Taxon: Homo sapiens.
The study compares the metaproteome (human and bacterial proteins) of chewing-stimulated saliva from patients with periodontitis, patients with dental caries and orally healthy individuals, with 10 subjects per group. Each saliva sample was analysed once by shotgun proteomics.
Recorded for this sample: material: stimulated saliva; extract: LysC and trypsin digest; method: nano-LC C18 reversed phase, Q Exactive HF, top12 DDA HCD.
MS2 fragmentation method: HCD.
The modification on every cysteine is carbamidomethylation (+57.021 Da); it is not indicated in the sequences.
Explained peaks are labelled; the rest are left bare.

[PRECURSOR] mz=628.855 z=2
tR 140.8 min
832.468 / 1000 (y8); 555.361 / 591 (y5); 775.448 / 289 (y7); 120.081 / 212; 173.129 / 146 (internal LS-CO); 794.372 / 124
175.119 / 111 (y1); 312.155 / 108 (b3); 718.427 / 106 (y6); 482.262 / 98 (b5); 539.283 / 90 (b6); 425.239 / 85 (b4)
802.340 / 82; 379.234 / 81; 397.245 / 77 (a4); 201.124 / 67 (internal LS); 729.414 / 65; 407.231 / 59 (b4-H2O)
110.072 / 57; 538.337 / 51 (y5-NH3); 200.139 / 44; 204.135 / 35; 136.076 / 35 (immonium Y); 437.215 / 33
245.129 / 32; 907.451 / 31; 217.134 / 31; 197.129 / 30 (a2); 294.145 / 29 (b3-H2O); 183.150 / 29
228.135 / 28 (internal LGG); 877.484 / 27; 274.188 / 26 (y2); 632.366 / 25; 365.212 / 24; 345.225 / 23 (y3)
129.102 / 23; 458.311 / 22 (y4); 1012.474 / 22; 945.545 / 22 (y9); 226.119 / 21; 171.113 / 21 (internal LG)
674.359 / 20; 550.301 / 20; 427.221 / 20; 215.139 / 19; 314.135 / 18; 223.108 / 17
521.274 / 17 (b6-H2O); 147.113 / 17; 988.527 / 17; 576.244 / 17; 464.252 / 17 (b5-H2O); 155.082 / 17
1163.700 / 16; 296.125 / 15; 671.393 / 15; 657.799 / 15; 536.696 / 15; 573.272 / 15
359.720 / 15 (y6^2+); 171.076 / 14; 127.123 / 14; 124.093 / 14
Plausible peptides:
- (pyro)-QLSLGGYPLAVR: confident
Monoisotopic mass: 1255.6925 Da
Backbone bonds with an ion: 9 of 11
Protein: Uridylate-specific endoribonuclease (ENDOU, P21128)
Position in protein: 374-385
Taxon: Homo sapiens
Neutral mass: 1255.695 Da
Order not shown by the fragments: Q1-S3